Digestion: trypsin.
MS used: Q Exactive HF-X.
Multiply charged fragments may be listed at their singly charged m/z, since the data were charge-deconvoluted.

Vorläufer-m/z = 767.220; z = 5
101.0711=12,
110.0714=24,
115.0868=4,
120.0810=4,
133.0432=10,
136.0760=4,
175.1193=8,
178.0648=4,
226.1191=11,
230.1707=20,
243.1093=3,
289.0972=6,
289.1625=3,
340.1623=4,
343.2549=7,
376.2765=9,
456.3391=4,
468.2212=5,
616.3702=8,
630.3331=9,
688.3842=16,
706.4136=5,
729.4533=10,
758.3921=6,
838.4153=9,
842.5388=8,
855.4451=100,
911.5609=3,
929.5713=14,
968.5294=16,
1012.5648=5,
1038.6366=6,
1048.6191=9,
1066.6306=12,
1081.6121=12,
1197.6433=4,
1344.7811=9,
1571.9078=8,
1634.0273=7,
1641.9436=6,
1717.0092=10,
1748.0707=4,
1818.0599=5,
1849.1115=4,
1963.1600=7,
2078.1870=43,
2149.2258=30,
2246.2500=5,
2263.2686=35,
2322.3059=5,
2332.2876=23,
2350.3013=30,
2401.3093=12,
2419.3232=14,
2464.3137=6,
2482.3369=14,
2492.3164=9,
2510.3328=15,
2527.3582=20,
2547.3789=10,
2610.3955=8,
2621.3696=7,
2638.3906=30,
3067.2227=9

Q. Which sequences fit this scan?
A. [TMT6plex]-IIC[Carbamidomethyl]ILSHPIK[TMT6plex]NTNDANSC[Carbamidomethyl]QIIIPQNQVNR
Probability: 99%
Competing matches: none in contention

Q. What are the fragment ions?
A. {"Q immonium": 101.07, "H immonium": 110.07, "C(cam) immonium": 133.04, "y1": 175.12, "PQ internal": 226.12, "cleaved tag": 230.17, "QN internal": 243.11, "C[Carbamidomethyl]Q internal": 289.10, "y2": 289.16, "PQN internal": 340.16, "b1": 343.25, "b2": 456.34, "PQNQ internal": 468.22, "b3": 616.37, "y5": 630.33, "b4": 729.45, "y6": 758.39, "y7-NH3": 838.42, "b5": 842.54, "y7": 855.45, "b6-H2O": 911.56, "b6": 929.57, "y8": 968.53, "a7": 1038.64, "b7-H2O": 1048.62, "b7": 1066.63, "y9": 1081.61, "b10": 1634.03, "b11": 1748.07, "b12": 1849.11, "b13": 1963.16, "b14": 2078.19, "b15": 2149.23, "b16-NH3": 2246.25, "b16": 2263.27, "a17": 2322.31, "b17-H2O": 2332.29, "b17": 2350.30, "a18": 2482.34, "b18-H2O": 2492.32, "b18": 2510.33, "a19": 2610.40, "b19-NH3": 2621.37, "b19": 2638.39}

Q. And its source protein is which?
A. Rab GDP dissociation inhibitor alpha (GDI1, P31150), residues 300 to 328.

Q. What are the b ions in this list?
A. b1, b2, b3, b4, b5, b6, b7, b10, b11, b12, b13, b14, b15, b16, b17, b18 and b19.

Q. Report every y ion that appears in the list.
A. y1, y2, y5, y6, y7, y8 and y9.

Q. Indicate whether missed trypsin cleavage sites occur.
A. Missed after K10; count 1.